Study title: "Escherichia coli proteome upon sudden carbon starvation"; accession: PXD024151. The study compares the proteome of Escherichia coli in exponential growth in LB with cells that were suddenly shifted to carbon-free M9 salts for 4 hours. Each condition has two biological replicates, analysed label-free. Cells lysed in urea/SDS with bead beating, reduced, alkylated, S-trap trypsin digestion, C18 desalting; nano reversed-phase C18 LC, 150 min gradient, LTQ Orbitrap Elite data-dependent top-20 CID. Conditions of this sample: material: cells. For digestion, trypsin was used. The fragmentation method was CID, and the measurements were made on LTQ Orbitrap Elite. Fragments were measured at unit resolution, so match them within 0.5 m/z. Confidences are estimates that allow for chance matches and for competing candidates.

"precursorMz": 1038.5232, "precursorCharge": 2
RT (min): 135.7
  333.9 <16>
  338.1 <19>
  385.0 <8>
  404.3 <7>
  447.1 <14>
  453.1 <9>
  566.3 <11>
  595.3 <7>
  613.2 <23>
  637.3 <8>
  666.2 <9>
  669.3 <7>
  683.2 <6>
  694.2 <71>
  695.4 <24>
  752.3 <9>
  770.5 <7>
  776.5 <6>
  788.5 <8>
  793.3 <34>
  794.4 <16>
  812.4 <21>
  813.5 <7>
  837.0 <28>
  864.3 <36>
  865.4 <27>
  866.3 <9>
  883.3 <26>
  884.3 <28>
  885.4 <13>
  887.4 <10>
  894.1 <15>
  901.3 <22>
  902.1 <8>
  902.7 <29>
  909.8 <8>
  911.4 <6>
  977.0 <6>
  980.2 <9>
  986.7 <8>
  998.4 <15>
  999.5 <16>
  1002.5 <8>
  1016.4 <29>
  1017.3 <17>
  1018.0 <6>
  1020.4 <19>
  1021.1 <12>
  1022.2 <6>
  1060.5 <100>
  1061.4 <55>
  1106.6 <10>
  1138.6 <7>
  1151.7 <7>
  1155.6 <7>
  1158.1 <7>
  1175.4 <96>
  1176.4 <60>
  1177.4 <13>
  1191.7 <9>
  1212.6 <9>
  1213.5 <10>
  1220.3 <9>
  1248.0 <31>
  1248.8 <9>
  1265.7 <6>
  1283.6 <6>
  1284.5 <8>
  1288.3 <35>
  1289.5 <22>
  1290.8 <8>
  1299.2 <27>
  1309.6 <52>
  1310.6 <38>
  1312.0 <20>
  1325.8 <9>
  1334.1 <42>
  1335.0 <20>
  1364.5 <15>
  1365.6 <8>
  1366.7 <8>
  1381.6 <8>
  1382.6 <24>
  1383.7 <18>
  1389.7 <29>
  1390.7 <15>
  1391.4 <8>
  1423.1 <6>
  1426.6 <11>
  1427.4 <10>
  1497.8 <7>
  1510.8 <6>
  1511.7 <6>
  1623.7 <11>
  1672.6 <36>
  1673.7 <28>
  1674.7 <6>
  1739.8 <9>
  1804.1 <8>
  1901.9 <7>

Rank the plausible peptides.
  SSQTPWTLDPVAVGALDYR 90%

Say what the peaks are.
338.1: y2+; 453.1: y3+; 566.3: y4+; 637.3: y5+; 694.2: y6+; 793.3: y7+; 864.3: y8+; 1060.5: y10+; 1175.4: y11+; 1389.7: y13+; 788.5: y14++; 837.0: y15++; 887.4: y16++; 901.3: b8+; 1016.4: b9+; 1212.6: b11+; 1283.6: b12+; 1382.6: b13+; 1510.8: b15+; 1623.7: b16+; 669.3: b6-H2O+; 883.3: b8-H2O+; 884.3: b8-NH3+; 998.4: b9-H2O+; 1364.5: b13-H2O+; 794.4: y7+ M+1; 885.4: b8-NH3+ M+1; 1017.3: b9+ M+1; 1061.4: y10+ M+1; 1176.4: y11+ M+1; 1365.6: b13-H2O+ M+1; 1383.7: b13+ M+1; 1390.7: y13+ M+1; 1511.7: b15+ M+1